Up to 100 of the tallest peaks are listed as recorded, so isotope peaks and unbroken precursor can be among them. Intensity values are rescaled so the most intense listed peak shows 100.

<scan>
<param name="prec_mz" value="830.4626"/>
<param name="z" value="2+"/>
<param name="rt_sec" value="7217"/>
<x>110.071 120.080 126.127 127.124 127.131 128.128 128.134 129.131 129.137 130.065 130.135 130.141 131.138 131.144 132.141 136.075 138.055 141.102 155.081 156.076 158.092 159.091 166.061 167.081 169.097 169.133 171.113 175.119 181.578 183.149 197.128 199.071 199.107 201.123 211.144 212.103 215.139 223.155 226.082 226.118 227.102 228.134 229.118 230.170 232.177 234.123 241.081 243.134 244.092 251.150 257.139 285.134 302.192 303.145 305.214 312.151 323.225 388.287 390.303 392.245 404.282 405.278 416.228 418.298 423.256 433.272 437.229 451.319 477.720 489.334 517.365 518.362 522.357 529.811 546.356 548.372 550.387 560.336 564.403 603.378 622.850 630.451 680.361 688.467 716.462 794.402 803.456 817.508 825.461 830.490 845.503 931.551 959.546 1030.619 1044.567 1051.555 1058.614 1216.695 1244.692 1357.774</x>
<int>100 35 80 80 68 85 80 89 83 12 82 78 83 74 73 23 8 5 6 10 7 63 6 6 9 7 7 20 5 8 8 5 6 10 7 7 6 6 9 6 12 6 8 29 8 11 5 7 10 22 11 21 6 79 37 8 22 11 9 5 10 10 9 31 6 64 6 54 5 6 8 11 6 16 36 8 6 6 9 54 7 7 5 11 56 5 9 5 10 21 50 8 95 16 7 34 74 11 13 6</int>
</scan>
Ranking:
- [TMTpro]-QIGLENVWLHF: firm
Modified residues: a TMTpro tag on the N-terminus | Monoisotopic mass: 1658.9105 Da | Precursor mass error: +0.1 ppm | Explained intensity: 76% | Cleavages seen: 9 of 10 | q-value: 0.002 | From protein: Procollagen-lysine,2-oxoglutarate 5-dioxygenase 2 (Plod2, Q9R0B9) | Protein positions: 615-625
Annotation: 110.071 (imm(H)), 120.080 (imm(F)), 126.127 (reporter ion), 127.124 (reporter ion), 127.131 (reporter ion), 128.128 (reporter ion), 128.134 (reporter ion), 129.131 (reporter ion), 129.137 (reporter ion), 130.135 (reporter ion), 130.141 (reporter ion), 131.138 (reporter ion), 131.144 (reporter ion), 132.141 (reporter ion), 159.091 (imm(W)), 171.113 (IG internal), 215.139 (LE-CO internal), 223.155 (LH-CO internal), 226.082 (EN-H2O internal), 243.134 (LE internal), 244.092 (EN internal), 251.150 (LH internal), 285.134 (y2-H2O), 303.145 (y2), 305.214 (whole tag), 405.278 (a1), 416.228 (y3), 433.272 (b1), 437.229 (WLH internal), 518.362 (a2), 546.356 (b2), 603.378 (b3), 688.467 (a4), 716.462 (b4), 817.508 (a5), 845.503 (b5), 931.551 (a6), 959.546 (b6), 1030.619 (a7), 1058.614 (b7), 1216.695 (a8), 1244.692 (b8), 1357.774 (b9)

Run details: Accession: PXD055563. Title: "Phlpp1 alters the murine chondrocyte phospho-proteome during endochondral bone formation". Sample source (organism): Mus musculus. Enzymatic digestion was performed using trypsin. Mass spectrometer: Orbitrap Fusion Lumos.